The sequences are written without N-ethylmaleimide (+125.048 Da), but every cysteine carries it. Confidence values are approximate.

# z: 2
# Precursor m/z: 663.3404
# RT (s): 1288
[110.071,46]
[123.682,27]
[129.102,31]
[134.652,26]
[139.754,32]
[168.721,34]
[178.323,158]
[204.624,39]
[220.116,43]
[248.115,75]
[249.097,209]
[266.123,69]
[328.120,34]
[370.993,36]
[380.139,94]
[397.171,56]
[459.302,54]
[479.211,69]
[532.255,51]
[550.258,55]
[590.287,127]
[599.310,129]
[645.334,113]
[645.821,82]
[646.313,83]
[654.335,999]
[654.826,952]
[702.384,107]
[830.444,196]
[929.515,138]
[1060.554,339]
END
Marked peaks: 459.302 -> y4+, 702.384 -> y6+, 830.444 -> y7+, 929.515 -> y8+, 1060.554 -> y9+, 599.310 -> y10++, 266.123 -> b2+, 590.287 -> b10++, 129.102 -> y1-H2O+, 248.115 -> b2-H2O+, 249.097 -> b2-NH3+, 380.139 -> b3-NH3+, 479.211 -> b4-NH3+, 654.335 -> parent-H2O++, 654.826 -> parent-NH3++, 110.071 -> imm H
Plausible peptides:
#1 QHMVQNEGVRK (0.99)
Modifications: none; Precursor mass error: -0.6 ppm; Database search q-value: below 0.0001; Organism: Rhodotorula toruloides; Peptide ends: one end was not made by the enzyme; Stretches of unproven order: N6-E7, G8-R10

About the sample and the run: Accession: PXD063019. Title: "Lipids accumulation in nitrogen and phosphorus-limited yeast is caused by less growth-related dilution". The study covers Yarrowia lipolytica and Rhodotorula toruloides. Conditions of this sample: strain: IFO0880; material: cells; method: label-free data-dependent acquisition, Orbitrap Fusion Lumos. Protein digestion was performed with trypsin. These are HCD spectra.